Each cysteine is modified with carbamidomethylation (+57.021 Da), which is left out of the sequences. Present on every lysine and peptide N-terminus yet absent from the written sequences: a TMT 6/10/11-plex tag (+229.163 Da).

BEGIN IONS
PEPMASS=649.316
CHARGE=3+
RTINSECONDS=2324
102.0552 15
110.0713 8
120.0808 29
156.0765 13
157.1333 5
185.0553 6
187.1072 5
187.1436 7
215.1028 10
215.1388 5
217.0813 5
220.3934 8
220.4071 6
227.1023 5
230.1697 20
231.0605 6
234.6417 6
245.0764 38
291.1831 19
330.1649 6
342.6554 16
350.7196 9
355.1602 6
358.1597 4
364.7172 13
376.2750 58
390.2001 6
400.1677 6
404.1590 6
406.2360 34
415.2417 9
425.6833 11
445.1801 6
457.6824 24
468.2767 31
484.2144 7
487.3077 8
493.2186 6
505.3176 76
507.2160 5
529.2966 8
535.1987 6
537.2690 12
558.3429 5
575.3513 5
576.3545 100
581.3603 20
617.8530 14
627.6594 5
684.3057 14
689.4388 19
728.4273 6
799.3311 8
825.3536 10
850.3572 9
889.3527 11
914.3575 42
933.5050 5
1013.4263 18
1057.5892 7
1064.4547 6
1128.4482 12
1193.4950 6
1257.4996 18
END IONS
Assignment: CFM[Oxidation]DDVDELAEK (confidence 0.99)
Elemental formula: C77[13C]8H134N16[15N]2O29S2
Theoretical neutral mass: 1944.9215 Da
Explained intensity: 60%
Bonds covered: 11 of 11
Peak identities:
* 102.0552 = E immonium
* 120.0808 = F immonium
* 187.1072 = internal-DV-CO
* 215.1028 = internal-DV
* 217.0813 = internal-DE-CO
* 230.1697 = tag ion
* 231.0605 = internal-DD
* 245.0764 = internal-DE
* 358.1597 = internal-DEL
* 376.2750 = y1
* 390.2001 = b1
* 487.3077 = y2-H2O
* 505.3176 = y2
* 537.2690 = b2
* 558.3429 = y3-H2O
* 576.3545 = y3
* 684.3057 = b3
* 689.4388 = y4
* 799.3311 = b4
* 850.3572 = b5-CH4SO
* 914.3575 = b5
* 933.5050 = y6
* 1013.4263 = b6
* 1064.4547 = b7-CH4SO
* 1128.4482 = b7
* 1193.4950 = b8-CH4SO
* 1257.4996 = b8

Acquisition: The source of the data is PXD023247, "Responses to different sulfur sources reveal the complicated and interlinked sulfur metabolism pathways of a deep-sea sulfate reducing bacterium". Derived from Oceanidesulfovibrio marinus. The digesting enzyme was trypsin. Acquisition: HCD on Q Exactive Plus.